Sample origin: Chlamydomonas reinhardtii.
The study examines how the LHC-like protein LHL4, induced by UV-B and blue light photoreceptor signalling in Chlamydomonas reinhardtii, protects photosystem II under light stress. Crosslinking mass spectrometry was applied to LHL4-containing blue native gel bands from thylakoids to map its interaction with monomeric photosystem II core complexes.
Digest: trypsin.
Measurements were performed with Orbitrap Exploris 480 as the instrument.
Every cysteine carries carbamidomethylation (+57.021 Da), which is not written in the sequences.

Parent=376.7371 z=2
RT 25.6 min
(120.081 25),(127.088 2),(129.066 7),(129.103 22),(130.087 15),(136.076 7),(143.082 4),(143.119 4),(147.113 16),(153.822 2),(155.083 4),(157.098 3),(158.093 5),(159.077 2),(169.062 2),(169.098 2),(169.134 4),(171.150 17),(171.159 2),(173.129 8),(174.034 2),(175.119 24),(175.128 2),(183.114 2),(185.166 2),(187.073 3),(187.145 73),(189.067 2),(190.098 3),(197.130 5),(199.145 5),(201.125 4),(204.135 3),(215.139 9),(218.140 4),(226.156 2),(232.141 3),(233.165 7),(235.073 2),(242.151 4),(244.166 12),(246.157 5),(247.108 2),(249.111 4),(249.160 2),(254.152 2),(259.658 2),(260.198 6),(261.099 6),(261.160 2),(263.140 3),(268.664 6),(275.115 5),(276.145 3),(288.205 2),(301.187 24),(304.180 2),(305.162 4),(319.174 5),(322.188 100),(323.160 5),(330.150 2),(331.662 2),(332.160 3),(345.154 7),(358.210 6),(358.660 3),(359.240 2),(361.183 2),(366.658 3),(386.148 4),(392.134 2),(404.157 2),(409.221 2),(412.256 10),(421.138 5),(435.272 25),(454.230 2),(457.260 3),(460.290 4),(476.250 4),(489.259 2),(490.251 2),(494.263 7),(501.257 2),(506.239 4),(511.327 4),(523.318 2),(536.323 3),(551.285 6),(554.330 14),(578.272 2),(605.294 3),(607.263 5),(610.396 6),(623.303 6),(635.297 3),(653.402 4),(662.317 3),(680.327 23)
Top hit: AAVVPAPK
Confidence in the match: strong
Elemental formula: C35H61N9O9
Calculated monoisotopic mass: 751.4592 Da
Explained intensity: 14%
Protein match: Lhc-like protein Lhl2 (Lhl2, Q5W9T3)
Position in protein: 37-44
Residues the ladder does not order: P5-A6
Identified fragments:
y1 147.11
y2 244.17
y4 412.26
y5 511.33
y6 610.40
b2 143.08
b3 242.15
y1-H2O 129.10
y1-NH3 130.09
y2-H2O 226.16